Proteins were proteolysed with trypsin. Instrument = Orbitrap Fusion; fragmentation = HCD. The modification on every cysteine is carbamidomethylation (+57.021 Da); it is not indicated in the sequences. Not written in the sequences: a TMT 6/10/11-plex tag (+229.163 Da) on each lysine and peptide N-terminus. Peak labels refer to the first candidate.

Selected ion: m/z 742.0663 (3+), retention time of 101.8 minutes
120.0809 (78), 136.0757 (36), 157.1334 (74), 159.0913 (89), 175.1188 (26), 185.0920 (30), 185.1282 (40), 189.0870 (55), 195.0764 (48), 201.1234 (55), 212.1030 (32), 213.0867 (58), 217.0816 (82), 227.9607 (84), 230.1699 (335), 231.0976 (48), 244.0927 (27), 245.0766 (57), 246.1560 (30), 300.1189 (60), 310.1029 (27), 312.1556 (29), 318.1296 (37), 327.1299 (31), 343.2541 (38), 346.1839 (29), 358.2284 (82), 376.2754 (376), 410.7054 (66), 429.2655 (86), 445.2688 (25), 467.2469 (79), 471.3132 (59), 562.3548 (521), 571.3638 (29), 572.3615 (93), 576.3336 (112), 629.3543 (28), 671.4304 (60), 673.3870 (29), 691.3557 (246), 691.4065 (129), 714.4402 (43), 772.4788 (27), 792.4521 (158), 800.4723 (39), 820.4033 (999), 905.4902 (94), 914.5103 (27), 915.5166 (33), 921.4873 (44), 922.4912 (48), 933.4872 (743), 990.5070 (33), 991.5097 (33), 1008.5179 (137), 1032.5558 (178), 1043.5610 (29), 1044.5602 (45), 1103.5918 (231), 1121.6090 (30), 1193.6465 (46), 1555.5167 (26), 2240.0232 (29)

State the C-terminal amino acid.
Lysine (K)

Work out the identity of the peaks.
y1 (376.28); y2 (562.35); y4 (792.45); y5 (921.49); y6 (1008.52); y7 (1121.61); b1 (358.23); b2 (429.27); b3 (576.33); b4 (691.36); b5 (820.40); b6 (933.49); b7 (1032.56); b8 (1103.59); y3-H2O (673.39); y6-H2O (990.51); a6 (905.49); int(AI-CO) (157.13); int(AI) (185.13); int(SE-CO) (189.09); int(IS) (201.12); int(ET-H2O) (213.09); int(SE) (217.08); int(ET) (231.10); int(DE) (245.08); int(SET-H2O) (300.12); int(SET) (318.13); F immonium (120.08); W immonium (159.09); whole tag (230.17); y5 M+1 (922.49); y6-H2O M+1 (991.51)

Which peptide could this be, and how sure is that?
{"QAFDELVAISETEWK": "99%"}

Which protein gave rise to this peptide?
LD23647p (Dmel\CG5787, Q9VK59), residues 926 to 940.